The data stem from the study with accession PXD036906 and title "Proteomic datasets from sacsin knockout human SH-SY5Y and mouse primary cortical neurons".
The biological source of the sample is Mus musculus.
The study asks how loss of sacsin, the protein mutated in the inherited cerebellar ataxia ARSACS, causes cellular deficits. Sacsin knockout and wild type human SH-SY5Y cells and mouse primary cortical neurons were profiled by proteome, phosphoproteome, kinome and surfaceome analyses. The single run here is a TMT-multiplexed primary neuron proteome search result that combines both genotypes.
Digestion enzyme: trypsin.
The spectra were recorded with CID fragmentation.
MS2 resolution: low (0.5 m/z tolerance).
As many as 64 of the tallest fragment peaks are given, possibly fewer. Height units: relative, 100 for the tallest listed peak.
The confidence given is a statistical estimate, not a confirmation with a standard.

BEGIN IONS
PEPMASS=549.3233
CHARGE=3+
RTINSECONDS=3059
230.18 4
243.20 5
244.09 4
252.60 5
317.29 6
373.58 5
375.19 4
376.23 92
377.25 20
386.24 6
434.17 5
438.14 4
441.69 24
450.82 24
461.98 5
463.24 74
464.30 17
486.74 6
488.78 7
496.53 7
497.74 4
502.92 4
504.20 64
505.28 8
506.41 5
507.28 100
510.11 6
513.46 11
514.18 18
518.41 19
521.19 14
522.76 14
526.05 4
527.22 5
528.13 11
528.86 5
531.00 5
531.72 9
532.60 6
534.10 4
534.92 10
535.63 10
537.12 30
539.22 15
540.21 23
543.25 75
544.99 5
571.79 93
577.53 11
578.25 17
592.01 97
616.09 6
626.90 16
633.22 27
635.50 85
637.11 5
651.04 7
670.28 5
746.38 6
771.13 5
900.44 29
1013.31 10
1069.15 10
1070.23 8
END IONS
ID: (+229.16)-AQQLTELEQK(+229.16)
Confidence: 99%
Calculated mass: 1644.9452 Da; Error: +1.7 ppm; Intensity explained: 60%; Backbone bonds with an ion: 6 of 9; Protein: Leucine zipper protein 2 (Luzp2, Q8BGY3); Measured neutral mass: 1644.948 Da; Order not fixed by the main ion series: A1-L4
Ions assigned:
  252.60 y2 2+
  317.29 y3 2+
  376.23 y1
  377.25 y1 M+1
  386.24 b5 2+
  438.14 y5 2+
  441.69 b6-H2O 2+
  450.82 b6 2+
  488.78 y6 2+
  504.20 y2
  505.28 y2 M+1
  507.28 b7 2+
  539.22 b3-H2O
  540.21 b3-NH3
  543.25 parent-H2O 3+
  571.79 b8 2+
  626.90 b9-H2O 2+
  633.22 y3
  635.50 b9 2+
  670.28 b4
  746.38 y4
  900.44 b6
  1013.31 b7